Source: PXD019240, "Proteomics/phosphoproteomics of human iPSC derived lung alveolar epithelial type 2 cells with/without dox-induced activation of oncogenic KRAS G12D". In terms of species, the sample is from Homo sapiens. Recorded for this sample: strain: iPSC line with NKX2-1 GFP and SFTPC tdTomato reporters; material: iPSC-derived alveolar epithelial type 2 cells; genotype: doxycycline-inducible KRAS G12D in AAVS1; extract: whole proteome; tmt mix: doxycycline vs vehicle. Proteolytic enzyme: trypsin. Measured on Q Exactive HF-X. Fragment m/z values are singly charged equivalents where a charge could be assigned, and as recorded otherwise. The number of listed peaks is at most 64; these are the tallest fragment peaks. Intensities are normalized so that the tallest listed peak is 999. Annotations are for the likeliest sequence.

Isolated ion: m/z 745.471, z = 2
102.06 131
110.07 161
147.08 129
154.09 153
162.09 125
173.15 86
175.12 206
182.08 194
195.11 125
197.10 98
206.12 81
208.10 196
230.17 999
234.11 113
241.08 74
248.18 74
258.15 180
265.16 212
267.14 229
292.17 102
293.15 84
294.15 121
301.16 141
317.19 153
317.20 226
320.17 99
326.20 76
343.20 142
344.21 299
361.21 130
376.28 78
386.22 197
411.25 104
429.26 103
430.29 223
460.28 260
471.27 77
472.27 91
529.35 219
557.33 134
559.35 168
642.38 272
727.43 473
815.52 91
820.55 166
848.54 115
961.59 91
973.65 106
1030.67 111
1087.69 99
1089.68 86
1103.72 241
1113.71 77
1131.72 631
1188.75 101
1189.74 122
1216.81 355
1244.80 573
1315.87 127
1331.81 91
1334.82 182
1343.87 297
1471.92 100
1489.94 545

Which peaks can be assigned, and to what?
y1 147.08, tag ion 230.17, b1 317.20, b2 430.29, y4 460.28, b3 529.35, y7 961.59, b5 973.65, b6 1030.67, a7 1103.72, b7-H2O 1113.71, b7 1131.72, a8 1216.81, b8 1244.80, a9 1315.87, b9 1343.87, precursor 1489.94

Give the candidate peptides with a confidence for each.
(tmt)-SLVSK(tmt)GTLVQ (0.99)

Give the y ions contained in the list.
y1, y4 and y7.

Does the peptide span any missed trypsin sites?
Yes, 1; the enzyme did not cut after K5.

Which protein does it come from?
Histone H1.4 (H1-4, P10412), residues 86 to 95 (shared; other genes: 4).

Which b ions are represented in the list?
b1, b2, b3, b5, b6, b7, b8 and b9.